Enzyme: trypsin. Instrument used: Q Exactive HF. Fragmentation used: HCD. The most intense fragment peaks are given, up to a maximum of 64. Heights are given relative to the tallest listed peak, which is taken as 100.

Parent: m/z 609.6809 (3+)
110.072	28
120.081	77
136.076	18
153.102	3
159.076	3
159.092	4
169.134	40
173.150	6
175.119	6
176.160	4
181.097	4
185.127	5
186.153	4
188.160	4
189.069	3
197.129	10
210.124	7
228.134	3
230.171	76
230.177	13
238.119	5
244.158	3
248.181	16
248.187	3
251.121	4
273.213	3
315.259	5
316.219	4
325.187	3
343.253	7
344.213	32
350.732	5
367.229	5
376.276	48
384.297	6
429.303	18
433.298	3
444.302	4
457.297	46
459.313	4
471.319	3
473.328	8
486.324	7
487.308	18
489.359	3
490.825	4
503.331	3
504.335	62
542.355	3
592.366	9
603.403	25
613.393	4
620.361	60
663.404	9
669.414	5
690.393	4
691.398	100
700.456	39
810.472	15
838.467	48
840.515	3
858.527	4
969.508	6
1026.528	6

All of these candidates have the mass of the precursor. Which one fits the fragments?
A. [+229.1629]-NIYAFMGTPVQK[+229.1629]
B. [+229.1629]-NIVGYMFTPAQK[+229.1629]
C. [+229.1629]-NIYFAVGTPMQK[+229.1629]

Best fit: A

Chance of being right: 99%
Peak assignments:
691.398: b4+
120.081: F immonium
230.171: cleaved tag
504.335: y2+
620.361: b3+
838.467: b5+
376.276: y1+
457.297: b2+
169.134: internal PV-CO
700.456: y4+
344.213: b1+
603.403: y3+
487.308: y2-NH3+
429.303: a2+
136.076: Y immonium
810.472: a5+
197.129: internal PV
663.404: a4+
592.366: a3+
486.324: y2-H2O+
1026.528: b7+
969.508: b6+
350.732: y4++
316.219: a1+
858.527: y6+
189.069: internal MG
325.187: internal PVQ
159.076: internal GT
244.158: y2-NH3++
840.515: y6-H2O+
228.134: internal VQ